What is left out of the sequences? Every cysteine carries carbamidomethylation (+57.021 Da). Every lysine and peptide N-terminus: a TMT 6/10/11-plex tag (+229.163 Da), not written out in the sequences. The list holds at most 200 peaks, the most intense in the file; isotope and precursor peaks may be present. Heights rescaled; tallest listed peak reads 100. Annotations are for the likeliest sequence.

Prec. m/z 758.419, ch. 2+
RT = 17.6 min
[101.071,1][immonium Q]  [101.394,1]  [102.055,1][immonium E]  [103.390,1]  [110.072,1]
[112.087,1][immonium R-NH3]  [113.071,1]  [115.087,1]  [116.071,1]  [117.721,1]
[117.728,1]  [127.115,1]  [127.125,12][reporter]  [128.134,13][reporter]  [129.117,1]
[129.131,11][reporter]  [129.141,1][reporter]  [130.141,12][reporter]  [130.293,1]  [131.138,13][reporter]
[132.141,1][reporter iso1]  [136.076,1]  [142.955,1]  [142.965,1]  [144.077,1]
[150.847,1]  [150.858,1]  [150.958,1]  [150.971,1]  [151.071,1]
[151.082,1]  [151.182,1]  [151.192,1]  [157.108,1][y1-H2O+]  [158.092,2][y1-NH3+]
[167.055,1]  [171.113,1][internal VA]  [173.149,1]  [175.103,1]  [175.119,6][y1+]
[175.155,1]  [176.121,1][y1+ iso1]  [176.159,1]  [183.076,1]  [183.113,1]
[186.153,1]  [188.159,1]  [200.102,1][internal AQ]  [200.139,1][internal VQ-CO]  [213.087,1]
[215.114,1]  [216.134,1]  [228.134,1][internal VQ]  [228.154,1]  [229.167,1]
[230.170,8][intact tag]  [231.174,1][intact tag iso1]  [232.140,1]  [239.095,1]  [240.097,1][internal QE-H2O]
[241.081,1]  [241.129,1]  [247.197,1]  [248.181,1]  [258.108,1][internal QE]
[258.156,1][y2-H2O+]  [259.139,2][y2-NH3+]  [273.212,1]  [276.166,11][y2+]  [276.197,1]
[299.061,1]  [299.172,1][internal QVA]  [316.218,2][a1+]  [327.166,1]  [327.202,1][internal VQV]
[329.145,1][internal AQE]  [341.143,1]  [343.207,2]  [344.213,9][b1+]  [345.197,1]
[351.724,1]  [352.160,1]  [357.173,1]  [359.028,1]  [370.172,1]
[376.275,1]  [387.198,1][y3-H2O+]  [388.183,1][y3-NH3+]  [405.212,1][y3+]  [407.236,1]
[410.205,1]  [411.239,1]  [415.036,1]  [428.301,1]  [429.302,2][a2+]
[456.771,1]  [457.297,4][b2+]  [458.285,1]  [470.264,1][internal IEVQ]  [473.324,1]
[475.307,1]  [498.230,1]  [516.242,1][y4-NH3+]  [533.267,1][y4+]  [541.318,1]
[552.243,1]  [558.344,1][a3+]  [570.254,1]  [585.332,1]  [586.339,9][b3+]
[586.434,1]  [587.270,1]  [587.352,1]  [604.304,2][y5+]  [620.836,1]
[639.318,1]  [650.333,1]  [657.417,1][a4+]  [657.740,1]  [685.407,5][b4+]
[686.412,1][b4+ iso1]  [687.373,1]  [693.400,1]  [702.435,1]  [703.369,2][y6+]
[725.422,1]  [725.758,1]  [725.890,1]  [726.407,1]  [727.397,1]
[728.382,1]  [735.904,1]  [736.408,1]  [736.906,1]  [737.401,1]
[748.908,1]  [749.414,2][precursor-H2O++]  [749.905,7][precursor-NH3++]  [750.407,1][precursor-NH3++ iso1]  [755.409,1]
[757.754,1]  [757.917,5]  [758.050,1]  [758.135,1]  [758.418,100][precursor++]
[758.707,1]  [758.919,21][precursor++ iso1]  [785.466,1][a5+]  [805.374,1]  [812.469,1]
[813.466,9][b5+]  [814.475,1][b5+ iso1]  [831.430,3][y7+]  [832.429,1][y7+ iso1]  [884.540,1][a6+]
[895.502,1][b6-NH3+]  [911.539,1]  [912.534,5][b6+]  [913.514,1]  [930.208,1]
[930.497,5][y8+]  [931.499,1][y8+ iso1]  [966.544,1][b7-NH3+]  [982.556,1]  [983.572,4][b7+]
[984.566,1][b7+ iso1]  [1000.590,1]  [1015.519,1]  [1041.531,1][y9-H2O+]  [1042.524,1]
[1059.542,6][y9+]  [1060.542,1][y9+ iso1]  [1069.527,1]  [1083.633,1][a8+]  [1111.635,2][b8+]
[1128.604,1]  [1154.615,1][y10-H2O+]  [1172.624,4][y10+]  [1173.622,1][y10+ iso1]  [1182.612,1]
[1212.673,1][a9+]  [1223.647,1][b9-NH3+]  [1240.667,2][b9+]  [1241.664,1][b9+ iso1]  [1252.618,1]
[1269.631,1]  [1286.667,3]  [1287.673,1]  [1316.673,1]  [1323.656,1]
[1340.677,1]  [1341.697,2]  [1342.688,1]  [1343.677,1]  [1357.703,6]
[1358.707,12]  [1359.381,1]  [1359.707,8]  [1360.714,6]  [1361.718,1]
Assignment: NIEVQVAQETR
Probability: 0.99
PTMs: only the fixed ones
Calculated mass: 1514.8256 Da
Explained intensity: 78%
Bond coverage: 10 of 10
Source protein: C-Jun-amino-terminal kinase-interacting protein 4 (SPAG9, A0A8V1AMS4)
Taxon: Gallus gallus
Residues whose order the peaks leave open: none

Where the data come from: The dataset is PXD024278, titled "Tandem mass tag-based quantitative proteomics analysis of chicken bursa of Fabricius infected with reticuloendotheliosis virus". Biological source: Gallus gallus. Recorded for this sample: strain: specific-pathogen-free chicken; material: bursa of Fabricius; fraction: 5. The protein sample was treated with trypsin for digestion. MS2 spectra: HCD, acquired on Q Exactive Plus.